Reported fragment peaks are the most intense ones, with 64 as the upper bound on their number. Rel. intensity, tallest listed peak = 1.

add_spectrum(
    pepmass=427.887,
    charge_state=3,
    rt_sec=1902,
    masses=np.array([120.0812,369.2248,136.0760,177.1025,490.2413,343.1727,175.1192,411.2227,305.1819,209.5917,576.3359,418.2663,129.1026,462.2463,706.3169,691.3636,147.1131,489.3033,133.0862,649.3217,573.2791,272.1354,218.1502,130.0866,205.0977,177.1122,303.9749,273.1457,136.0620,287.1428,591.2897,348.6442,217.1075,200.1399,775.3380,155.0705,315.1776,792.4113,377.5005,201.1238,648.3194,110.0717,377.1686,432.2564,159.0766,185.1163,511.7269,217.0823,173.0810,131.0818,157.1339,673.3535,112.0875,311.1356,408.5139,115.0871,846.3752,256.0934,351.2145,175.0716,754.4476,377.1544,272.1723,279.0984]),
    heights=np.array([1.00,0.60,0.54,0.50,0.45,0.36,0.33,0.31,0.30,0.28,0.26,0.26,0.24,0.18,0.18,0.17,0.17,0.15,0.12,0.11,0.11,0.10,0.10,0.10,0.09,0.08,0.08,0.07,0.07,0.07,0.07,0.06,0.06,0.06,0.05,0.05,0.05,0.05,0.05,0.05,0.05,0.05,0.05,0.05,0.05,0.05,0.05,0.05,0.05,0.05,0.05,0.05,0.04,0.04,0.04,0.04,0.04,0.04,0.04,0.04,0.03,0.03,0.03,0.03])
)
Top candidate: RDAFTDSALSAK (prob. 0.99)
Modifications: none; Molecular formula: C54H88N16O20; Protein: Ataxin-2 (Atxn2, O70305); Species: Mus musculus; Precursor neutral mass: 1280.639 Da
What each peak is: 112.0875 is immonium R-NH3, 120.0812 is immonium F, 129.1026 is y1-H2O, 130.0866 is y1-NH3, 131.0818 is SA-CO internal, 147.1131 is y1, 159.0766 is SA internal, 200.1399 is y2-H2O, 201.1238 is y2-NH3, 217.0823 is TD internal, 218.1502 is y2, 272.1354 is b2, 287.1428 is b5-H2O++, 305.1819 is y3, 315.1776 is a3, 343.1727 is b3, 418.2663 is y4, 462.2463 is a4, 489.3033 is y5, 490.2413 is b4, 573.2791 is b5-H2O, 576.3359 is y6, 591.2897 is b5, 673.3535 is y7-H2O, 691.3636 is y7, 706.3169 is b6, 775.3380 is b7-H2O, 792.4113 is y8, 846.3752 is b8-H2O

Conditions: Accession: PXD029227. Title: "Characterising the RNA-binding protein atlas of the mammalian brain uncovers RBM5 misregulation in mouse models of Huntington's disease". Species of origin: Mus musculus. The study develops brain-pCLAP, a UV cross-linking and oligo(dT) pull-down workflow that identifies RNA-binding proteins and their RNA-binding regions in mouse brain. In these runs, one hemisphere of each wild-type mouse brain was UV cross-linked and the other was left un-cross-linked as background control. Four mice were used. Experimental condition: material: brain hemisphere dissociated cells; genotype: wild type (R6/2 littermate); treatment: UV cross-linked (254 nm); extract: oligo(dT) pull-down of RNA-bound peptides; method: Q Exactive HF, C18 nanoLC, DDA. Proteolysis: trypsin. MS/MS fragmentation: HCD.